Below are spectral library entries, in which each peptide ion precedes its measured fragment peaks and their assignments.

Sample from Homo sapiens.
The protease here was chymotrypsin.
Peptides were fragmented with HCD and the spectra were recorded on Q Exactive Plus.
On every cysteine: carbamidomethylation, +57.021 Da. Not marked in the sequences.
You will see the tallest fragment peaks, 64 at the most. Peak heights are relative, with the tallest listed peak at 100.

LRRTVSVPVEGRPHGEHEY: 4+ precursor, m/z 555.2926
#1 102.055;31 = imm. E
#2 110.071;78 = imm. H
#3 129.102;17
#4 136.076;48 = imm. Y
#5 165.054;9
#6 169.134;7
#7 182.081;23 = y1
#8 210.024;10
#9 247.108;13
#10 293.112;53 = y2-H2O
#11 357.221;9 = b6²⁺
#12 392.761;11
#13 406.760;6 = b7²⁺
#14 442.231;7
#15 447.897;11
#16 448.181;6 = y3
#17 448.568;8
#18 450.707;7
#19 450.935;15 = b12³⁺
#20 466.263;6
#21 466.762;7
#22 470.763;55
#23 471.014;61
#24 473.259;8
#25 477.762;32
#26 478.013;35
#27 503.023;23
#28 503.273;19
#29 510.023;51
#30 510.273;57
#31 514.525;31
#32 514.776;35
#33 528.975;11 = b14³⁺
#34 534.526;7
#35 534.772;9
#36 539.033;23
#37 539.283;7
#38 541.239;12 = y9²⁺
#39 547.979;7 = b15³⁺
#40 548.309;7 = b15³⁺ 13C
#41 550.520;11
#42 550.787;36 = p-H2O⁴⁺
#43 551.037;33 = p-NH3⁴⁺
#44 551.496;21
#45 551.702;25
#46 551.900;11
#47 569.340;29 = b10²⁺
#48 581.661;16
#49 590.995;95 = b16³⁺
#50 622.014;12
#51 622.349;16
#52 627.350;66
#53 631.009;12
#54 636.681;100 = b17³⁺
#55 661.358;15
#56 661.608;15
#57 664.015;6
#58 670.363;7
#59 679.693;22 = b18³⁺
#60 685.346;10
#61 685.696;25
#62 703.824;12 = y12²⁺
#63 795.481;6 = b7-NH3
#64 885.993;10 = b16²⁺
Conf.: 0.99

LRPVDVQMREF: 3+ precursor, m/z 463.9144
#1 101.071;10 = imm. Q
#2 104.053;3 = imm. M
#3 110.071;5
#4 115.087;3
#5 120.081;17 = imm. F
#6 129.102;9
#7 132.102;3
#8 136.075;7
#9 159.076;2
#10 166.086;10 = y1
#11 167.082;2
#12 169.133;5
#13 173.128;8
#14 187.107;4
#15 201.123;2
#16 210.025;3
#17 219.662;11
#18 253.165;17 = b2-NH3
#19 270.192;11 = b2
#20 271.122;3
#21 273.128;2
#22 277.116;3 = y2-H2O
#23 288.149;2 = internal MR
#24 291.173;6 = b5²⁺
#25 312.154;8 = internal PVD
#26 317.703;3
#27 318.200;2
#28 326.709;4
#29 340.706;2 = b6²⁺
#30 346.662;8 = y5-H2O²⁺
#31 361.026;3
#32 378.709;5
#33 406.248;3
#34 421.254;2
#35 431.086;3
#36 434.205;2 = y3-NH3
#37 435.200;4
#38 438.316;4 = a4
#39 449.763;12
#40 451.228;10 = y3
#41 466.313;5 = b4
#42 509.353;4
#43 528.222;3
#44 534.326;5
#45 546.234;2
#46 548.305;3 = b9²⁺
#47 581.339;100 = b5
#48 582.268;43 = y4
#49 598.832;2
#50 599.332;2
#51 612.824;2 = b10²⁺
#52 626.397;2
#53 652.412;2 = a6
#54 664.326;2
#55 680.409;15 = b6
#56 692.315;3 = y5-H2O
#57 693.301;27 = y5-NH3
#58 697.443;3
#59 710.327;34 = y5
#60 712.322;3
#61 727.443;3
#62 774.356;2
#63 808.464;3 = b7
#64 809.396;2 = y6
Conf.: 0.99